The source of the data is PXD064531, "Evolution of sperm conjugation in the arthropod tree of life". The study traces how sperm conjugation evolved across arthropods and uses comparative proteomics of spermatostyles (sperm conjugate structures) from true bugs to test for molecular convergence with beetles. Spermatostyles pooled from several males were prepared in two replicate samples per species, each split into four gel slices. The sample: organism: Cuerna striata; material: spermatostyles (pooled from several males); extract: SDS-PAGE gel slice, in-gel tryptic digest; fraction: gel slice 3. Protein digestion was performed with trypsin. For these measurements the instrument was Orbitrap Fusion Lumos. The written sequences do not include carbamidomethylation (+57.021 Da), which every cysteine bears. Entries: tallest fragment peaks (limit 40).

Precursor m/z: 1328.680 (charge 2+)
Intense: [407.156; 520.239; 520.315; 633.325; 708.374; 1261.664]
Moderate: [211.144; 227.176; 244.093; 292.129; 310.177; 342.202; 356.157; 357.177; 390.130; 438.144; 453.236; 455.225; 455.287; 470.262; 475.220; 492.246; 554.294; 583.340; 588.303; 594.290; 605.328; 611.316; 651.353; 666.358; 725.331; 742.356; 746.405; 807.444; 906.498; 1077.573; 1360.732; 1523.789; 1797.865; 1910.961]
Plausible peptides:
  YQDIILICNYVPSGNVVGMPLYK 0.99
PTMs: only the fixed ones; Intensity explained: 86%; Cleavages seen: 15 of 22; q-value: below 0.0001; Source protein: SCP domain-containing protein (g.18534, A0A1B6GYN1); Protein positions: 112-134; Residues the ladder does not order: Y1-Q2, C8-N9, P12-S13, G14-V16, P20-L21, Y22-K23
Peak annotations:
211.144: PL internal
227.176: II internal
244.093: QD internal
292.129: b(2)+
310.177: y(2)+
342.202: DII internal
356.157: PSGN internal
357.177: QDI internal
390.130: b(3)-NH3+
407.156: b(3)+
438.144: CNY internal
455.225: PSGNV internal
455.287: DIIL internal
470.262: QDII internal
492.246: a(4)+
520.239: b(4)+
520.315: y(4)+
554.294: PSGNVV internal
605.328: a(5)+
633.325: b(5)+
651.353: y(5)+
708.374: y(6)+
746.405: b(6)+
807.444: y(7)+
1077.573: y(10)+
1261.664: y(12)+
1360.732: y(13)+
1523.789: y(14)+
1797.865: y(16)+
1910.961: y(17)+